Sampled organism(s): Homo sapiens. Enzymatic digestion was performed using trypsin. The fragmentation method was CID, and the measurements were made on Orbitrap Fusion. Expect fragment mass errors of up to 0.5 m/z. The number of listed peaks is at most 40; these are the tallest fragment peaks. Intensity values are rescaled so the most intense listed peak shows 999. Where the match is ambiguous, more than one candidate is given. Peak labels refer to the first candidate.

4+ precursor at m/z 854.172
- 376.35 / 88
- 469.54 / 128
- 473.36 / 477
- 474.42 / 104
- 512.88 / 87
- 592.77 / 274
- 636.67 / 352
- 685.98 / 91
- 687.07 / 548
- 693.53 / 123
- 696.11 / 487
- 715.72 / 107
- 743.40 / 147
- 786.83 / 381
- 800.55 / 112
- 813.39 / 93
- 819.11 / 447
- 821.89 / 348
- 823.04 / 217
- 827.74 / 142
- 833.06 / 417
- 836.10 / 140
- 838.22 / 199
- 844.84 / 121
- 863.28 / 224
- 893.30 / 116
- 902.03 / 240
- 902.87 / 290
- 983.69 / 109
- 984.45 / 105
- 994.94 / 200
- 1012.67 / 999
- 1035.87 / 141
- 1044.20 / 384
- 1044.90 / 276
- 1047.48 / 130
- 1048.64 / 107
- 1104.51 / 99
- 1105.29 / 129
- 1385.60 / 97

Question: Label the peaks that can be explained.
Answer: y(14)++ at 1012.67, y(8)++ at 687.07, b(12)++ at 696.11, y(19)+++ at 819.11, y(10)++ at 786.83, y(7)++ at 636.67, y(6)++ at 592.77, b(6) at 863.28, y(9)++ at 743.40, b(8) at 1047.48, y(16)++ at 1105.29, y(4)++ at 469.54, b(8) 13C at 1048.64, y(1) at 376.35, y(5)++ at 512.88

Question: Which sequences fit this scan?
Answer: [TMT6plex]-SWDTGSPSSANAGYC[Carbamidomethyl]ASLTSC[Carbamidomethyl]SGFK[TMT6plex]K[TMT6plex]
Conf.: 0.99
Runners-up: none found

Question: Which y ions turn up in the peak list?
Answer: y1, y4, y5, y6, y7, y8, y9, y10, y14, y16 and y19.

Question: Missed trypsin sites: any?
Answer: Cleavage was missed after K25, for a total of 1.